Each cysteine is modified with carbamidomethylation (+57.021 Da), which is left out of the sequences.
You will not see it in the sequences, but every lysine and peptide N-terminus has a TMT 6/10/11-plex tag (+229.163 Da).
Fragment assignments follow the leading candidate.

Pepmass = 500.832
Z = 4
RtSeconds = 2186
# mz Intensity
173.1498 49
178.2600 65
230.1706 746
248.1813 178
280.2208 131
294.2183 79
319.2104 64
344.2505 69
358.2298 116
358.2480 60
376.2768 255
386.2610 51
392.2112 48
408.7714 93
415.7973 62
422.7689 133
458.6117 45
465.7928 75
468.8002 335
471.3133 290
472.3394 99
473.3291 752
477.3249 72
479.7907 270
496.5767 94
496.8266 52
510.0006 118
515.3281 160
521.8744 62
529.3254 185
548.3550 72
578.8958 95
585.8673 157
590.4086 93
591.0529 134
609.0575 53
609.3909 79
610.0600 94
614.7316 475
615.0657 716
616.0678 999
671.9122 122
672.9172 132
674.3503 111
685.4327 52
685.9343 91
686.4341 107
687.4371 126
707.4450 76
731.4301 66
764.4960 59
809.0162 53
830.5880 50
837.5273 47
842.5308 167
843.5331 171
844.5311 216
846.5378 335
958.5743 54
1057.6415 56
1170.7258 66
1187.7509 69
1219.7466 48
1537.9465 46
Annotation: y1 (376.2768) | y2 (473.3291) | y3 (830.5880) | y3 2+ (415.7973) | y4 2+ (472.3394) | y5 2+ (521.8744) | y6 2+ (578.8958) | y8 2+ (707.4450) | b1 2+ (294.2183) | b2 2+ (358.2480) | b3 (844.5311) | b3 2+ (422.7689) | b4 (958.5743) | b4 2+ (479.7907) | b5 (1057.6415) | b5 2+ (529.3254) | b6 (1170.7258) | b6 2+ (585.8673) | b7 2+ (764.4960) | b7 3+ (510.0006) | prec-NH3 4+ (496.5767) | whole tag (230.1706) | prec-NH3 4+ 13C (496.8266)
Best candidate: KQENVLKPK, confident, 99%
Calculated mass: 1999.2965 Da
Intensity explained: 38%
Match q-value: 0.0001
From protein: Large ribosomal subunit protein mL52 (Mrpl52, A0A9J7EYE8)
Protein positions: 103-111
Taxon: Cricetulus griseus
Residues whose order the peaks leave open: none

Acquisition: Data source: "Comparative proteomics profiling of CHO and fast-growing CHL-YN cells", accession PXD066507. The sample was sourced from Cricetulus griseus. Sample details: tmt channels: CHO-K1-IgG cells, CHL-YN-IgG cells, lung tissue (triplicates); fraction: 24. Digestion was done with trypsin. Instrument and fragmentation method: Orbitrap Fusion Lumos, HCD.